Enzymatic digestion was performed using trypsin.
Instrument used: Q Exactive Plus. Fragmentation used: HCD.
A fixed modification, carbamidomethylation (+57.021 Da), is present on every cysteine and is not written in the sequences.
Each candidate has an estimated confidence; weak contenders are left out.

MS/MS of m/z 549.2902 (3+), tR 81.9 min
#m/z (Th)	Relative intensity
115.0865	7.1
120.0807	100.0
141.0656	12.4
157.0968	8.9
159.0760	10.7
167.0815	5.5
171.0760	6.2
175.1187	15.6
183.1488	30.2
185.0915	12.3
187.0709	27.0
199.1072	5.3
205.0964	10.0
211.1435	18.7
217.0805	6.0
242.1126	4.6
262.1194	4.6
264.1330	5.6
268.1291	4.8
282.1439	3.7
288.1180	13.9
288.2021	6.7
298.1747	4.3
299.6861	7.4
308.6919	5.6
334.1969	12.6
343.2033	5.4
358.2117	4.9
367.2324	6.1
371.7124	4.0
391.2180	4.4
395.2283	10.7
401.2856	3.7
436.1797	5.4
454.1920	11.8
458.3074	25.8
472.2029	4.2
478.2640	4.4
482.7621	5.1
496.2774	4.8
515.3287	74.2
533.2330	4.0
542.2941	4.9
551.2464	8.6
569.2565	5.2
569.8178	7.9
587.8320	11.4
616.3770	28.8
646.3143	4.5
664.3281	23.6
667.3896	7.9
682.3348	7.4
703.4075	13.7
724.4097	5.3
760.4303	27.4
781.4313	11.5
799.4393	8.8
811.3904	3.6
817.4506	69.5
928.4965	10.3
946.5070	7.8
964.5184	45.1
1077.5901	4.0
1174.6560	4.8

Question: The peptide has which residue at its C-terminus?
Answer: Arginine, i.e. R.

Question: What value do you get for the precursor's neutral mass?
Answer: The calculation (m/z − 1.00728) × 3 returns 1644.849 Da.

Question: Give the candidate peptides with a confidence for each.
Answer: ADTPSPIFGGSTGGLLR (prob. 99%)

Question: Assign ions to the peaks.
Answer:
120.0807	immonium F
157.0968	PS-CO internal
159.0760	a2
167.0815	PS-H2O internal
175.1187	y1
183.1488	PI-CO internal
185.0915	PS internal
187.0709	b2
199.1072	TP internal
205.0964	FG internal
211.1435	PI internal
217.0805	DT internal
262.1194	FGG internal
264.1330	PSP-H2O internal
282.1439	PSP internal
288.1180	b3
288.2021	y2
298.1747	SPI internal
299.6861	y6-H2O 2+
308.6919	y6 2+
343.2033	y7-H2O 2+
358.2117	PIF internal
371.7124	y8-H2O 2+
395.2283	PSPI internal
401.2856	y3
454.1920	b5-H2O
458.3074	y4
472.2029	b5
482.7621	y10 2+
515.3287	y5
542.2941	PSPIF internal
551.2464	b6-H2O
569.2565	b6
587.8320	y12 2+
616.3770	y6
664.3281	b7-H2O
682.3348	b7
703.4075	y7
760.4303	y8
799.4393	y9-H2O
811.3904	b8-H2O
817.4506	y9
946.5070	y10-H2O
964.5184	y10
1174.6560	y12

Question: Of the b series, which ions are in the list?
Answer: b2, b3, b5, b6 and b7.

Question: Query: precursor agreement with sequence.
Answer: Since the calculated m/z is 549.2897, the error works out to +1.0 ppm.

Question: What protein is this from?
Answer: Photosystem I reaction center subunit II, chloroplastic (AXG93_3017s1420, A0A176WIF1), residues 81 to 97; it is shared, with other genes numbering 1.